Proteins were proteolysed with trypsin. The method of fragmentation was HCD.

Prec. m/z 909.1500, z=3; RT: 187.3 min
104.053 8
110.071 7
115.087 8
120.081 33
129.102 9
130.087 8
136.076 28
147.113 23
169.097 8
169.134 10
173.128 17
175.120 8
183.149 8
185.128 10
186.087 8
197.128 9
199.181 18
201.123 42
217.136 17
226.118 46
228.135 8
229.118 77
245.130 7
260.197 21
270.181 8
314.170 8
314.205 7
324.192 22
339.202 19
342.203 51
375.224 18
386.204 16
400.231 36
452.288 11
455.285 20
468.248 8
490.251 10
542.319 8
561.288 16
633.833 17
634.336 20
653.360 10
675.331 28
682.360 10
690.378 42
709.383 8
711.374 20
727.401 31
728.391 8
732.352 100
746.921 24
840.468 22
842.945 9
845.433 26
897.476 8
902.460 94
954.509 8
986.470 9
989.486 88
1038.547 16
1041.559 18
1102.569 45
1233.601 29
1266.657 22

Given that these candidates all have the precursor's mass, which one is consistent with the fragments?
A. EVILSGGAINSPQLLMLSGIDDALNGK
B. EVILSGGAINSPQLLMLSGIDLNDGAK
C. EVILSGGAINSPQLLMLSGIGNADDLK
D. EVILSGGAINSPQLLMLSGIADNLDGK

Option C: EVILSGGAINSPQLLMLSGIGNADDLK. Matches (b and y ions) = 17 for A, 17 for B, 20 for C and 17 for D.

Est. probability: 99%
Fragment ions:
104.053,Imm-M
129.102,y1-H2O
130.087,y1-NH3
147.113,y1
185.128,internal-AI
186.087,internal-NA
201.123,a2
217.136,internal-LM-CO
226.118,internal-PQ
228.135,internal-IN
229.118,b2
245.130,internal-LM
260.197,y2
314.205,a3
324.192,b3-H2O
339.202,internal-PQL
342.203,b3
375.224,y3
386.204,internal-AINS
452.288,internal-PQLL
455.285,b4
490.251,y4
542.319,b5
561.288,y5
675.331,y6
709.383,b8-H2O
727.401,b8
732.352,y7
842.945,y16++
845.433,y8
902.460,y9
989.486,y10
1041.559,b11
1102.569,y11
1233.601,y12
1266.657,b13